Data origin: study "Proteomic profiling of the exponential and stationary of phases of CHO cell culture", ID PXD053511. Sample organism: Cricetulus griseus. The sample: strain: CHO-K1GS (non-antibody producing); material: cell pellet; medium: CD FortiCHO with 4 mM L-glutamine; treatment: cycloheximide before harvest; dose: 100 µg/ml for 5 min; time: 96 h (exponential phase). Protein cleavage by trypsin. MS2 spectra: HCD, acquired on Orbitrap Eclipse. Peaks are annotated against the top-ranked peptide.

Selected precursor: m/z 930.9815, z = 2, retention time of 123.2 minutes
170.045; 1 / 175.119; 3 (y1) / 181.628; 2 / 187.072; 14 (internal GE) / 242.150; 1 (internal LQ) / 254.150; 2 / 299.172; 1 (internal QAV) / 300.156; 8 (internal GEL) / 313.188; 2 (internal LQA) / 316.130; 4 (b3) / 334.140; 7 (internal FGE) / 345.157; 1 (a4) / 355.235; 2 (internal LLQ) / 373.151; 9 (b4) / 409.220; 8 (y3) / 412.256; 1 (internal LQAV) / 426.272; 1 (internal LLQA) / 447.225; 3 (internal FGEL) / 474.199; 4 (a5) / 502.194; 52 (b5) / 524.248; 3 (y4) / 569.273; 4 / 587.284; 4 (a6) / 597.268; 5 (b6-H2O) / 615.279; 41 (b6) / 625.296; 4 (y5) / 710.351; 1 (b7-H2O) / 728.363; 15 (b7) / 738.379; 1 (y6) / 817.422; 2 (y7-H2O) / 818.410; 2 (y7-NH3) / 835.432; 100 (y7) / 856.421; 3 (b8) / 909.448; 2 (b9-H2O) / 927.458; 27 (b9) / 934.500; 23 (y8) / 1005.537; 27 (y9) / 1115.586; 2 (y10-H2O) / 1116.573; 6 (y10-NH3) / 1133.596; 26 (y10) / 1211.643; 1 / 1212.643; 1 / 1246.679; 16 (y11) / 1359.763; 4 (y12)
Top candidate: [Gln->pyro-Glu]-QGFGELLQAVPLTDSFR (secure, 99%)
Chemical formula: C85H129N21O26 | Monoisotopic mass: 1859.9418 Da | Mass error: +3.6 ppm | Cleavages seen: 13 of 16 | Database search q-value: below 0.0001 | Taxon: Cricetulus griseus | Neutral mass: 1859.948 Da | Order not shown by the fragments: Q1-F3, S15-F16